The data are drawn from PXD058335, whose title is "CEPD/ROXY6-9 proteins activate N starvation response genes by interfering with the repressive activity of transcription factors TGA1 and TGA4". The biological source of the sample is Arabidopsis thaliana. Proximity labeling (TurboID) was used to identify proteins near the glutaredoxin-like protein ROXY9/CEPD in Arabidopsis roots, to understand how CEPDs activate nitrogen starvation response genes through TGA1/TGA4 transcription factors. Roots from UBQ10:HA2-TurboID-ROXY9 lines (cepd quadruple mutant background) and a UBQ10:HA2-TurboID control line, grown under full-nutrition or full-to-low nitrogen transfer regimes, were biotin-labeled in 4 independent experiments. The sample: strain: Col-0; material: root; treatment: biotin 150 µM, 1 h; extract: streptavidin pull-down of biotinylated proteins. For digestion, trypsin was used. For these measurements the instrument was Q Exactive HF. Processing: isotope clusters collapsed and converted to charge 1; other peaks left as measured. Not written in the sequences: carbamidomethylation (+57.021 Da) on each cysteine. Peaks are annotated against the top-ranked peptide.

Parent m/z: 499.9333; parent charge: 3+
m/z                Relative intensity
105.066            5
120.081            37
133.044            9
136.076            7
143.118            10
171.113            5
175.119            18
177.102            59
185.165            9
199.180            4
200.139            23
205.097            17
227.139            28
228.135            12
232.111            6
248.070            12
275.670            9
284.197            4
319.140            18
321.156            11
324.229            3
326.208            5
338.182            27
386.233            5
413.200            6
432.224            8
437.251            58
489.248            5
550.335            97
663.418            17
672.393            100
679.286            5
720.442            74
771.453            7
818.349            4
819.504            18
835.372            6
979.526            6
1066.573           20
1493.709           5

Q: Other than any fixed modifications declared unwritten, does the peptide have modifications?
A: Negative.

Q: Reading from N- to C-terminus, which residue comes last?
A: R (arginine).

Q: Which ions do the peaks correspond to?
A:
y1 +R	175.119
y2 +Y	338.182
y3 +V	437.251
y4 +I	550.335
y4^2+	275.670
y5 +I	663.418
y6 +G	720.442
y7 +V	819.504
y9 +SC	1066.573
b2 +GF	205.097
b3 +N	319.140
b4 +I	432.224
b6 +SC	679.286
b8 +VG	835.372
y2-NH3	321.156
b8-NH3	818.349
a2	177.102
int. GI-CO	143.118
int. GI	171.113
int. NI-CO	200.139
int. NI	228.135
int. SC	248.070
int. GII	284.197
F immonium	120.081
C(cam) immonium	133.044
Y immonium	136.076

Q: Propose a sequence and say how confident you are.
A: GFNISCVGIIVYR
Confidence: confident, 99%

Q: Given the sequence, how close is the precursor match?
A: The calculated m/z comes out at 499.9343, for an error of -1.9 ppm.